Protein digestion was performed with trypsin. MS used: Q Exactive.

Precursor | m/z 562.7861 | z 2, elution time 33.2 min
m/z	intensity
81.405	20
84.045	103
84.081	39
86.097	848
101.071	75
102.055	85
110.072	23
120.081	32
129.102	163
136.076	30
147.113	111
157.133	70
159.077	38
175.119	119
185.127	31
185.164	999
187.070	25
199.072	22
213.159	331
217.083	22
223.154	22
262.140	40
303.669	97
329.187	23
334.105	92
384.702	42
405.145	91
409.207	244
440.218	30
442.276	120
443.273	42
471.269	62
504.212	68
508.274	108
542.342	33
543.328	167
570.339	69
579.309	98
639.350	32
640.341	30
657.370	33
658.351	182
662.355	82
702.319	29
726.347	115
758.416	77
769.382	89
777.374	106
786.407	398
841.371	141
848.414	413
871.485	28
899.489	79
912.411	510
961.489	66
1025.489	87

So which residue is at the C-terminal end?
Lysine [K].

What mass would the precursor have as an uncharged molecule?
1123.558 Da, calculated as (m/z − 1.00728) × 2.

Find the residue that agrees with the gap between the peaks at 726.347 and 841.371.
The interval measures 115.024 and matches aspartate (D), residue mass 115.027.

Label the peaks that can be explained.
84.08 = immonium K-NH3, 86.10 = immonium L/I, 120.08 = immonium F, 129.10 = y1-H2O, 147.11 = y1, 157.13 = int(LA-CO), 159.08 = int(AD-CO), 185.13 = int(LA), 185.16 = a2, 187.07 = int(AD), 213.16 = b2, 262.14 = y2, 334.11 = int(ADM(ox)), 405.15 = int(ADM(ox)A), 409.21 = y3, 508.27 = y4, 579.31 = y5, 726.35 = y6, 777.37 = y7-CH4SO, 841.37 = y7, 848.41 = y8-CH4SO, 912.41 = y8, 1025.49 = y9

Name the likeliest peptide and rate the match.
VLADM(ox)AVFDK [confident, 99%]
Probably mixed in: RLNSVSELQDTPAVR/3 at m/z 562.30, with 175.12 = y1, 442.28 = y4, 471.27 = b4, 543.33 = y5, 657.37 = b6, 658.35 = y6, 786.41 = b7, 899.49 = b8